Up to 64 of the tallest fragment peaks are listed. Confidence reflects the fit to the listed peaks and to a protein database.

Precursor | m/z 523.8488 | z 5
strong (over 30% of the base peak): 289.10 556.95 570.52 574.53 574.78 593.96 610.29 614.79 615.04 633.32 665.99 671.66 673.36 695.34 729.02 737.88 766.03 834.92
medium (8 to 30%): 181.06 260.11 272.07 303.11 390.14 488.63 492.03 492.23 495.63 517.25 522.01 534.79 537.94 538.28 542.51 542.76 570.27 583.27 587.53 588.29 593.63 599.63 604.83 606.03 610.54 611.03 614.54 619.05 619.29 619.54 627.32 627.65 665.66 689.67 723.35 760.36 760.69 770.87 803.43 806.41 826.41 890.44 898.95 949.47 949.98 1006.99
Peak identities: 289.10 (internal C[Carbamidomethyl]Q), 303.11 (b2), 390.14 (internal C[Carbamidomethyl]QT), 537.94 (y13(3+)), 538.28 (y13(3+) 13C), 556.95 (y14(3+)), 599.63 (y15(3+)), 604.83 (y10(2+)), 633.32 (y16(3+)), 671.66 (y17(3+)), 673.36 (y11(2+)), 695.34 (y18(3+)), 729.02 (y19(3+)), 737.88 (y12(2+)), 806.41 (y13(2+)), 826.41 (y14-NH3(2+)), 834.92 (y14(2+)), 890.44 (y15-NH3(2+)), 898.95 (y15(2+)), 949.47 (y16(2+)), 949.98 (y16(2+) 13C), 1006.99 (y17(2+))
Candidate sequences:
- [Carbamyl]-VC[Carbamidomethyl]QTADTQGHEHQTTRRSFNAK	firm
Mods: carbamylation on the N-terminus and carbamidomethylation on C2 | Calculated monoisotopic mass: 2614.2055 Da | Explained intensity: 46% | Backbone bonds with an ion: 11 of 21 | Species: Homo sapiens

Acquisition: In terms of species, the sample is from Homo sapiens. Conditions of this sample: strain: U2OS; treatment: hydroxyurea; time: 24 h; extract: His10-SUMO-2 conjugate purification (denaturing). Enzyme used for proteolysis: trypsin. Note that fragmentation was by HCD.